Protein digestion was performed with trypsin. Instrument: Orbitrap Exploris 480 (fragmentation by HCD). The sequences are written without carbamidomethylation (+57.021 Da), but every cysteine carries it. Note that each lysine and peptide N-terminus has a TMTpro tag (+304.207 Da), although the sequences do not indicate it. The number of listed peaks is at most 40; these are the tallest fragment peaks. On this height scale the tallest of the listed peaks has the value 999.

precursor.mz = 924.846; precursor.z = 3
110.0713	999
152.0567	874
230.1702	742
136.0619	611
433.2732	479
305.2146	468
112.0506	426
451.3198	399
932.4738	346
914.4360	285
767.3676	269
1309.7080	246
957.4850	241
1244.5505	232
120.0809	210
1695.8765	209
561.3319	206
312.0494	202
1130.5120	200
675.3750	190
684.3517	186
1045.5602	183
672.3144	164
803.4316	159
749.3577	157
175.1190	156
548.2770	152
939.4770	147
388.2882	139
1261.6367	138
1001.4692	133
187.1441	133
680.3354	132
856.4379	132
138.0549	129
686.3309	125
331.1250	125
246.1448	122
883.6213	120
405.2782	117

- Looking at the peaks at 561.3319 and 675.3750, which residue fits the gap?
  The gap amounts to 114.0431; the matching residue is asparagine (N) at residue mass 114.0429.

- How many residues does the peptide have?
  Residue count: 15.

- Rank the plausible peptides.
  #1 QQNQEITDQLEEEKK, 99%

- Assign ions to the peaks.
  305.2146 whole tag; 405.2782 a1; 433.2732 b1; 451.3198 y1; 561.3319 b2; 675.3750 b3; 803.4316 b4; 883.6213 y2; 932.4738 b5; 1045.5602 b6; 1261.6367 b8

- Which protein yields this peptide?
  Golgin subfamily A member 2 (GOLGA2, Q08379), residues 189 to 203.

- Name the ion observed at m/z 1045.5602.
  m/z 1045.5602 is due to b6, that is, the first 6 residues (QQNQEI), charge 1+.

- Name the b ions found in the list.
  b1, b2, b3, b4, b5, b6 and b8.

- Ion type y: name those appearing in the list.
  y1 and y2.